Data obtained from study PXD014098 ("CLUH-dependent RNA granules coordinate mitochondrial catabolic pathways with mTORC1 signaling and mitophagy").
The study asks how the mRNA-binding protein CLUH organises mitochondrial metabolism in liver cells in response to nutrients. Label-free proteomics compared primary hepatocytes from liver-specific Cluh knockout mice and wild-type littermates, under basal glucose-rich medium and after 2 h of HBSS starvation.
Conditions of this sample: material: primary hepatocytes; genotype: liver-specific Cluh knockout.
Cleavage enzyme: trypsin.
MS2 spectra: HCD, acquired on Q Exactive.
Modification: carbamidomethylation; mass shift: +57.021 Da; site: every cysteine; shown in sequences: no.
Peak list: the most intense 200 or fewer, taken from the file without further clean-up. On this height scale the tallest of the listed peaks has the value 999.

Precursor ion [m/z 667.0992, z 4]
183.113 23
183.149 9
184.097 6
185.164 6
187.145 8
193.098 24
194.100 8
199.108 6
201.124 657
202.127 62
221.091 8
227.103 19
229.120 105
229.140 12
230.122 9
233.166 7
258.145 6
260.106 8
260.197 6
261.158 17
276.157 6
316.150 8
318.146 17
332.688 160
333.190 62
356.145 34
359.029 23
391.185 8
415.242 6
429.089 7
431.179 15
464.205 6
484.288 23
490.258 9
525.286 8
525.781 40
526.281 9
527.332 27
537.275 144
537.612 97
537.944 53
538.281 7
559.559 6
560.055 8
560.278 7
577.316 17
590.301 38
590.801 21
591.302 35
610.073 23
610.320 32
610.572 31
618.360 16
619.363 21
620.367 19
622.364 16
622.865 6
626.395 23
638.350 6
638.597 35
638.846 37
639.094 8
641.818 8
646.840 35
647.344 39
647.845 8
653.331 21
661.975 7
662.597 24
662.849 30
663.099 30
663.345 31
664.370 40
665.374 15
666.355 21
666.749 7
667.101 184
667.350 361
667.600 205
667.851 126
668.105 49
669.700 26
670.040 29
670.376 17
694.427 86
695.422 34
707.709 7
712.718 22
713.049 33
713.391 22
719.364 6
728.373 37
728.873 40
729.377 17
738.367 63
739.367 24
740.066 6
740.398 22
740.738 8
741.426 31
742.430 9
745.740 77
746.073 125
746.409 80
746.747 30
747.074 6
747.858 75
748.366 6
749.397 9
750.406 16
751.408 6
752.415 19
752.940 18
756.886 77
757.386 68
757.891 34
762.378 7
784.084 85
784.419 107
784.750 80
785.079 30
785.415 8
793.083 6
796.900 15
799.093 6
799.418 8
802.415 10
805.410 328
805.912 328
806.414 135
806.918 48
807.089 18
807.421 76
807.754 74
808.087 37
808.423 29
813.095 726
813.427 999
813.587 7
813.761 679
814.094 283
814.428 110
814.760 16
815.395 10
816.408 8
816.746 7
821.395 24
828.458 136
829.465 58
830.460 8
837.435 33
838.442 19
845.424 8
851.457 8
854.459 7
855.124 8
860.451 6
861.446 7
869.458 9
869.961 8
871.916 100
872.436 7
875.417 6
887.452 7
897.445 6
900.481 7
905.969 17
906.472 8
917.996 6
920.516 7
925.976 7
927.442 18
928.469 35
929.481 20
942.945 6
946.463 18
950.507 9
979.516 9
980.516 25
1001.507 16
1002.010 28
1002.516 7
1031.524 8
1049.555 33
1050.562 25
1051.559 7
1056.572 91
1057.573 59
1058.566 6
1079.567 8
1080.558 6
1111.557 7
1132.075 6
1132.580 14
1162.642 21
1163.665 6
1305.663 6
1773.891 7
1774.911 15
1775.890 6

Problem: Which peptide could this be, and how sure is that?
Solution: DISDVERLKPGYLEATVDWFRR
Match confidence: very high
Alternatives: none close

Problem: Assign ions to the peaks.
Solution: 193.098 -> int. GY-CO, 194.100 -> int. GY-CO 13C, 201.124 -> a2, 202.127 -> a2 13C, 221.091 -> int. GY, 229.120 -> b2, 230.122 -> b2 13C, 316.150 -> b3, 318.146 -> int. PGY, 332.688 -> y4²⁺, 333.190 -> y4²⁺ 13C, 431.179 -> b4, 490.258 -> y7²⁺, 525.781 -> y8²⁺, 526.281 -> y8²⁺ 13C, 527.332 -> int. ERLK, 537.275 -> y13³⁺, 537.612 -> y13³⁺ 13C, 537.944 -> y13³⁺ 13C2, 538.281 -> y13³⁺ 13C3, 577.316 -> b10²⁺, 590.301 -> y9²⁺, 590.801 -> y9²⁺ 13C, 610.073 -> y20⁴⁺, 610.320 -> y20⁴⁺ 13C, 610.572 -> y20⁴⁺ 13C2, 646.840 -> y10²⁺, 647.344 -> y4-NH3, 662.597 -> p-H2O⁴⁺, 662.849 -> p-NH3⁴⁺, 663.099 -> p-NH3⁴⁺ 13C, 663.345 -> p-NH3⁴⁺ 13C2, 664.370 -> y4, 665.374 -> y4 13C, 667.101 -> p⁴⁺, 667.350 -> p⁴⁺ 13C, 667.600 -> p⁴⁺ 13C2, 667.851 -> p⁴⁺ 13C3, 669.700 -> y16³⁺, 670.040 -> y16³⁺ 13C, 670.376 -> y16³⁺ 13C2, 712.718 -> y17³⁺, 713.049 -> y17³⁺ 13C, 719.364 -> y11-H2O²⁺, 728.373 -> y11²⁺, 728.873 -> y11²⁺ 13C, 729.377 -> y11²⁺ 13C2, 745.740 -> y18³⁺, 746.073 -> y18³⁺ 13C, 746.409 -> y18³⁺ 13C2, 746.747 -> y18³⁺ 13C3, 756.886 -> y12²⁺, 757.386 -> y12²⁺ 13C, 757.891 -> y12²⁺ 13C2, 762.378 -> y5-NH3, 784.084 -> y19³⁺, 784.419 -> y19³⁺ 13C, 784.750 -> y19³⁺ 13C2, 785.079 -> y19³⁺ 13C3, 796.900 -> y13-NH3²⁺, 799.418 -> b14-H2O²⁺, 805.410 -> y13²⁺, 805.912 -> y13²⁺ 13C, 806.414 -> y13²⁺ 13C2, 806.918 -> y13²⁺ 13C3, 813.095 -> y20³⁺, 813.427 -> y20³⁺ 13C, 813.761 -> y20³⁺ 13C2, 814.094 -> y20³⁺ 13C3, 815.395 -> b7, 860.451 -> y6-H2O, 861.446 -> y6-NH3, 869.458 -> y14²⁺, 869.961 -> y14²⁺ 13C, 900.481 -> a8, 928.469 -> b8, 929.481 -> b8 13C, 979.516 -> y7, 1001.507 -> b18²⁺, 1002.010 -> b18²⁺ 13C, 1002.516 -> b18²⁺ 13C2, 1056.572 -> b9, 1057.573 -> b9 13C